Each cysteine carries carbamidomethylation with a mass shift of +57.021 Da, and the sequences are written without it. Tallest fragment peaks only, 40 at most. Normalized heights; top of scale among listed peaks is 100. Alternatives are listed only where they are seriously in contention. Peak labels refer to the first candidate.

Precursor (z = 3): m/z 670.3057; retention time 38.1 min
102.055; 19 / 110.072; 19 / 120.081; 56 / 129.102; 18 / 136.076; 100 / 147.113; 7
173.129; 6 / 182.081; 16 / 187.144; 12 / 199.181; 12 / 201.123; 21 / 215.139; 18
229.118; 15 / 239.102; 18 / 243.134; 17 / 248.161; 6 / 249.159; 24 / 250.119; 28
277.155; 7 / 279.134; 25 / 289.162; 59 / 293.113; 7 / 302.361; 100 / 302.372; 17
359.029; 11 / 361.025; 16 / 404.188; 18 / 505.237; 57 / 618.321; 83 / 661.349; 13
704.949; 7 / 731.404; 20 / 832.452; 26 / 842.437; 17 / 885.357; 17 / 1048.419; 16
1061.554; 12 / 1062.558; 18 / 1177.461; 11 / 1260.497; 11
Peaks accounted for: [(102.055, "immonium E"), (110.072, "immonium H"), (120.081, "immonium F"), (136.076, "immonium Y"), (187.144, "internal TL-CO"), (215.139, "internal TL"), (289.162, "y2"), (293.113, "internal EY"), (404.188, "y3"), (505.237, "y4"), (618.321, "y5"), (731.404, "y6"), (832.452, "y7"), (885.357, "b7"), (1048.419, "b8"), (1177.461, "b9"), (1260.497, "b10-H2O")]
Putative peptide: FPHCVDEYETLLTDNR
P(correct): 0.99
Mass error: -2.2 ppm; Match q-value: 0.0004; From protein: NADH-quinone oxidoreductase subunit D (nuoD, Q5ZRU1); Organism: Legionella pneumophila; Order not fixed by the main ion series: F1-E7, N15-R16

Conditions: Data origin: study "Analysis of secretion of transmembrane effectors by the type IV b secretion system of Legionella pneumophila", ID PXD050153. This one is from Legionella pneumophila. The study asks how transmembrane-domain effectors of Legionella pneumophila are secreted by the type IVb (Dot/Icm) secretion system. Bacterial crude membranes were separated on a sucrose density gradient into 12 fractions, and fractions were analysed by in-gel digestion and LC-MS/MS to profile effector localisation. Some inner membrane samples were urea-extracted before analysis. Proteolysis was carried out with trypsin. The spectra come from Q Exactive, and fragmentation was by HCD.